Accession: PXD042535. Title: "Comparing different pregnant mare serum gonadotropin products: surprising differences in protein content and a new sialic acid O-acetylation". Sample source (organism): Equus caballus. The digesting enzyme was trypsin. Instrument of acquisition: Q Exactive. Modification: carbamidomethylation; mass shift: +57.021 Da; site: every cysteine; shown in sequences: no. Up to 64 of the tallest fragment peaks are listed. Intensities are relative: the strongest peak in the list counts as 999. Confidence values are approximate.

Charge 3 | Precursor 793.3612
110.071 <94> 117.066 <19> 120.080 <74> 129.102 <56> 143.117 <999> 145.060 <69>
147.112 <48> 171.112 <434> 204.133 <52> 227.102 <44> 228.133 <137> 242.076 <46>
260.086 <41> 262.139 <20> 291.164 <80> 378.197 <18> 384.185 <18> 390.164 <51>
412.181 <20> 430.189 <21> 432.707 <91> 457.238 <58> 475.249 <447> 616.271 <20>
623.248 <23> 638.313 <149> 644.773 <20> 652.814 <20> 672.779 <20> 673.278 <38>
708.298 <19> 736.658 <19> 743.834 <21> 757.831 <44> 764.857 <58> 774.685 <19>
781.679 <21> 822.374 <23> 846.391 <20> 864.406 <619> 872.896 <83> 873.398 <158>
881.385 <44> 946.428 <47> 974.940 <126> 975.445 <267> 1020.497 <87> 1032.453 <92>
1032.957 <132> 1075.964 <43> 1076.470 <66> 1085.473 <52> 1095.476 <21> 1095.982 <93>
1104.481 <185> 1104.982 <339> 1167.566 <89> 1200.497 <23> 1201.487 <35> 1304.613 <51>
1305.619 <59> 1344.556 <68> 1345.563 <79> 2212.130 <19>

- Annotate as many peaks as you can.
  y1 147.112; y2 204.133; y3 291.164; y4 378.197; y5 475.249; y6 638.313; y7^2 384.185; y8 864.406; y8^2 432.707; y10 1020.497; y11 1167.566; y12 1304.613; y12^2 652.814; y14^2 764.857; y15^2 822.374; y16^2 872.896; y17^2 946.428; y18^2 974.940; y19^2 1032.453; y20^2 1075.964; y21^2 1104.481; y21^3 736.658; b2 171.112; b3 228.133; b5 430.189; b14^2 708.298; b15^2 757.831; y1-18 129.102; y5-18 457.238; y8-18 846.391; y21-18^2 1095.476; b5-18 412.181; b7-18 616.271; a2 143.117; int GS-28 117.066; int GS 145.060; int PE 227.102; int GSD-18 242.076; int GSD 260.086; int PEY 390.164; imm H 110.071; imm F 120.080; y16^2 iso1 873.398; y18^2 iso1 975.445; y19^2 iso1 1032.957; y20^2 iso1 1076.470; y21^2 iso1 1104.982; y12 iso1 1305.619

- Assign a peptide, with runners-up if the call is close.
  GLGSDGFTDSHHFGVPEYPSSGK
Estimated probability: 0.99